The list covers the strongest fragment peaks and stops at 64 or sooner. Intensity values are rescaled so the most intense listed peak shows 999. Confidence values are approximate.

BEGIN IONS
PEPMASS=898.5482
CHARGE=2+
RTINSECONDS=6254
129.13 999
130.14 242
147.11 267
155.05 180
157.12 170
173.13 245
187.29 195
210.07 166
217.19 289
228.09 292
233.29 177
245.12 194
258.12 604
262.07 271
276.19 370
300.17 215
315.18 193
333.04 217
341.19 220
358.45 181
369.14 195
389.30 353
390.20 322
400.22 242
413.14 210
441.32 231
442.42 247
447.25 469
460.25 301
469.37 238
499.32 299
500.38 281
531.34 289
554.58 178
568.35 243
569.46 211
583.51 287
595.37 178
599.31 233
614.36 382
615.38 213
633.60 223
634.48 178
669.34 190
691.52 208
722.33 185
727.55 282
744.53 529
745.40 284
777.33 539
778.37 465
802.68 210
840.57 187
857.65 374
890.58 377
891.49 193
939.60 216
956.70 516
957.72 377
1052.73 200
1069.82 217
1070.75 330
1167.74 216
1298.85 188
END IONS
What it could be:
1) KVSLADLIVLGGVAAIEK (prob. 0.99)
Modifications: none; Molecular formula: C82H146N20O24; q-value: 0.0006
Ions assigned: 129.13 = y1-H2O, 744.53 = y8, 956.70 = y10, 614.36 = b6, 957.72 = y10 isotope, 857.65 = y9, 276.19 = y2, 389.30 = y3, 460.25 = y4, 499.32 = b5, 228.09 = b2, 531.34 = y5, 745.40 = y8 isotope, 727.55 = b7, 147.11 = y1, 400.22 = a4, 633.60 = b13(2+), 1069.82 = y11, 939.60 = b9, 1052.73 = b10, 315.18 = b3, 669.34 = y7-H2O or b14(2+), 840.57 = b8, 210.07 = b2-H2O

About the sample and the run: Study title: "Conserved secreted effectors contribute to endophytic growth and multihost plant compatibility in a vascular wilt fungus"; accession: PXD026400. Source organism: Fusarium oxysporum f. sp. lycopersici 4287. Sample details: strain: 4287; extract: secreted proteins, 3 kDa cutoff concentrate, in-gel trypsin digest. The digesting enzyme was trypsin. The spectra were recorded on LTQ Orbitrap Elite. The fragment scans are low resolution (about ±0.5 m/z).